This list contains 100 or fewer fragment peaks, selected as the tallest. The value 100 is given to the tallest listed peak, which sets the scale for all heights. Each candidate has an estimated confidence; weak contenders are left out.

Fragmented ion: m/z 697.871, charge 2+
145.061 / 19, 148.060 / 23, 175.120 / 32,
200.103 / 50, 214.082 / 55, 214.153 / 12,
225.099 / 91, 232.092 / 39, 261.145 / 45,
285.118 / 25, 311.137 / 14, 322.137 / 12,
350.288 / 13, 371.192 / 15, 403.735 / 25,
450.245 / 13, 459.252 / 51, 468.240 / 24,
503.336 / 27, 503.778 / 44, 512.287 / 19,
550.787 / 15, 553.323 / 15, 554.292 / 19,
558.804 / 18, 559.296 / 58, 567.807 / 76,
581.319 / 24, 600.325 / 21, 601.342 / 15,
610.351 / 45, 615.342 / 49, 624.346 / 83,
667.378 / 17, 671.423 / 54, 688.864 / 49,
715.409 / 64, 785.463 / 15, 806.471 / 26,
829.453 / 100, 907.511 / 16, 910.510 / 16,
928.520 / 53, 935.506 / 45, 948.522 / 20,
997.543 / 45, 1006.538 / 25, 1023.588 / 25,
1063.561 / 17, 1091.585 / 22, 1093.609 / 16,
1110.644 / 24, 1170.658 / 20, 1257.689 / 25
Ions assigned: 225.099 is b2+; 624.346 is b11++; 567.807 is b10++; 559.296 is b10-NH3++; 459.252 is b8-H2O++; 200.103 is int. AQ; 688.864 is precursor-H2O++; 615.342 is b11-H2O++; 935.506 is b8+; 261.145 is y2+; 503.778 is b9++; 806.471 is b7+; 1006.538 is b9+; 1257.689 is y11+; 403.735 is b7++; 468.240 is b4+; 581.319 is b5+; 148.060 is y1+; 1170.658 is y10+; 554.292 is int. PKEAQ; 558.804 is b10-H2O++; 667.378 is int. PKEAQL; 907.511 is a8+; 371.192 is y3-H2O+; 553.323 is a5+
Candidate: HSSRLPKEAQLE (prob. 99%)
PTMs: none; Calculated mass: 1393.7314 Da; Explained intensity: 52%; Cleavages seen: 9 of 11; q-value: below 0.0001; Measured neutral mass: 1393.727 Da; Order taken from the database: S3-R4, P6-K7

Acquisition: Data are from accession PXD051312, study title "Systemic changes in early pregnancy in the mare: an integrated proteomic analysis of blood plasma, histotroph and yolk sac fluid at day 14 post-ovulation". Species sampled: Equus caballus. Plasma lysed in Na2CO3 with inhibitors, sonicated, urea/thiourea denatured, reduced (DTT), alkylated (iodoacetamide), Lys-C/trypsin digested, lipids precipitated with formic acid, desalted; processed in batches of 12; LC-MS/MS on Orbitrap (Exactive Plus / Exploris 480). Digestion of the proteins employed trypsin. The fragmentation method was HCD.